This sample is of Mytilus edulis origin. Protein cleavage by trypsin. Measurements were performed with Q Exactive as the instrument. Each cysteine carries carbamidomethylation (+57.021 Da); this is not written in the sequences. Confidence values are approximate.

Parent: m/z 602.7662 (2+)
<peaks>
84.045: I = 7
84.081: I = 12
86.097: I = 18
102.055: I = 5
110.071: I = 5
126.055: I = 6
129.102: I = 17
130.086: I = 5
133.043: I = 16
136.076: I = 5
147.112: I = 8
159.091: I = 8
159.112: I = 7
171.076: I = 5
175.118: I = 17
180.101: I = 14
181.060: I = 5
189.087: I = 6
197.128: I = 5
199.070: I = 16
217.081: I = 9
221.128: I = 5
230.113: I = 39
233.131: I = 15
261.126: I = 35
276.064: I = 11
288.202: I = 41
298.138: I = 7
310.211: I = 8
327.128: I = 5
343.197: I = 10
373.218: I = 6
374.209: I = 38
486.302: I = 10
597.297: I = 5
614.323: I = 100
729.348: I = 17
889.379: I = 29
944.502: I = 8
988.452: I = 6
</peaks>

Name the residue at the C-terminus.
It is arginine (R).

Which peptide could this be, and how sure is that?
  ESVCDPNDLR (confident, 99%)

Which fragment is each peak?
| m/z | ion |
|---|---|
| 84.05 | Imm-E-H2O |
| 86.10 | Imm-L/I |
| 102.06 | a1 |
| 133.04 | Imm-C(cam) |
| 175.12 | y1 |
| 189.09 | a2 |
| 199.07 | b2-H2O |
| 217.08 | b2 |
| 276.06 | internal CD |
| 288.20 | y2 |
| 298.14 | b3-H2O |
| 327.13 | internal DPN |
| 597.30 | y5-NH3 |
| 614.32 | y5 |
| 729.35 | y6 |
| 889.38 | y7 |
| 988.45 | y8 |

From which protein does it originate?
Neuronal membrane glycoprotein M6-b (MEDL_50604, A0A8S3TYU8), residues 179 to 188.

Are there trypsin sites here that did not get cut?
It has none.

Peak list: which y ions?
y1, y2, y5, y6, y7 and y8.